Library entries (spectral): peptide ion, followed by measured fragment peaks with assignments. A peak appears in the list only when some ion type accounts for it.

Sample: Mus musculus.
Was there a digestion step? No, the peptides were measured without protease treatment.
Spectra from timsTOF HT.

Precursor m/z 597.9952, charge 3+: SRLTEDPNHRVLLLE
  227.112	11.2 (b2-NH3)
  497.298	11.3 (y8²⁺)
  537.309	7.8 (y9-NH3²⁺)
  592.322	25.2 (prec-NH3³⁺)
  603.804	9.6 (b10²⁺)
  644.828	9.6 (b11-NH3²⁺)
  702.345	78.9 (b6)
  709.879	53.4 (b12²⁺)
  742.482	7.8 (y6)
  766.422	100.0 (b13²⁺)
  799.388	7.2 (b7)
  822.963	16.6 (b14²⁺)
  823.463	28.9 (b14²⁺ isotope)
  879.536	8.8 (y7)
  913.446	6.8 (b8)
ID confidence: secure, 99%